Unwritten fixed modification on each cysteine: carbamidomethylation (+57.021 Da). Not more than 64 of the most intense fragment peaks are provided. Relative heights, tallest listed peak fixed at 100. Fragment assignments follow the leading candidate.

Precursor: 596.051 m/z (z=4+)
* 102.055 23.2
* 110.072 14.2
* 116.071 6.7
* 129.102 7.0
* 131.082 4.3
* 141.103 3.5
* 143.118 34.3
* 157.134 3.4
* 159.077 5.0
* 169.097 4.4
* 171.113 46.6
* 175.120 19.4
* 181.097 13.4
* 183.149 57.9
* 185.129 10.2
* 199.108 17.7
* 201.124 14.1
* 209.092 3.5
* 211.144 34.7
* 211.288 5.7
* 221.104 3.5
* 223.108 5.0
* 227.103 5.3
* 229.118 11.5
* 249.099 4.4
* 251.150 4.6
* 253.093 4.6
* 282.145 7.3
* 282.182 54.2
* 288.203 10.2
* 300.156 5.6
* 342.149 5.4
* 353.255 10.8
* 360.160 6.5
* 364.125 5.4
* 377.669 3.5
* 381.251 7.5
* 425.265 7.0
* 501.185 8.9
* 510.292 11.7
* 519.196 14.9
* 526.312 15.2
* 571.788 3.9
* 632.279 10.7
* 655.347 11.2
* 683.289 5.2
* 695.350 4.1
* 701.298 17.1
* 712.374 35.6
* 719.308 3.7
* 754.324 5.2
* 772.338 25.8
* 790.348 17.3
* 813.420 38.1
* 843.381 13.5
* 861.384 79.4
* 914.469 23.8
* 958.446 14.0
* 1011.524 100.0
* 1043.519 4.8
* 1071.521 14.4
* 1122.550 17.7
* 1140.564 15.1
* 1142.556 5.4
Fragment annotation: y(1) at 175.120, y(2) at 288.203, y(3) at 425.265, y(4) at 526.312, y(5) at 655.347, y(6) at 712.374, y(7) at 813.420, y(8) at 914.469, y(9) at 1011.524, y(10) at 1140.564, b(4) at 519.196, b(5) at 632.279, b(6) at 719.308, b(6)++ at 360.160, b(7) at 790.348, b(8) at 861.384, b(9) at 958.446, b(10) at 1071.521, b(11) at 1142.556, b(11)++ at 571.788, y(6)-NH3 at 695.350, y(10)-H2O at 1122.550, b(2)-H2O at 249.099, b(3)-H2O at 364.125, b(4)-H2O at 501.185, b(6)-H2O at 701.298, b(7)-H2O at 772.338, b(8)-H2O at 843.381, a(1) at 102.055, internal-SA-CO at 131.082, internal-AP-CO at 141.103, internal-AV-CO at 143.118, internal-LA-CO at 157.134, internal-SA at 159.077, internal-AP at 169.097, internal-AV at 171.113, internal-PT-H2O at 181.097, internal-PL-CO at 183.149, internal-LA at 185.129, internal-PT at 199.108, internal-LS at 201.124, internal-EP-H2O at 209.092, internal-PL at 211.144, internal-EP at 227.103, internal-VE at 229.118, internal-HL at 251.150, internal-HD at 253.093, internal-AVE-H2O at 282.145, internal-APL at 282.182, internal-AVE at 300.156, internal-PLAV at 381.251, internal-PLAVE at 510.292, immonium H at 110.072
Candidates:
* (+42.01)-SHDHLSAAPLAVEPTTGETHLR 0.90
PTMs: acetylation on the N-terminus; Elemental formula: C102H161N31O35; Calculated mass: 2380.1771 Da; Cleavages seen: 18 of 21; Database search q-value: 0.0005; Organism: Cupriavidus necator; Observed mass: 2380.175 Da

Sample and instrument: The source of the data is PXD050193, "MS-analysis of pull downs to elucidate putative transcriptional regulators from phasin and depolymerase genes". Source organism: Cupriavidus necator H16. Conditions of this sample: strain: Re2058/pCB113 (derived from H16); material: promoter pull-down eluate from crude protein extract; medium: mineral salts medium with canola oil and urea; treatment: promoter DNA pull-down. The proteins were cleaved with trypsin. Source instrument: Q Exactive HF. Fragments with a clear isotope pattern were recalculated as singly charged ions.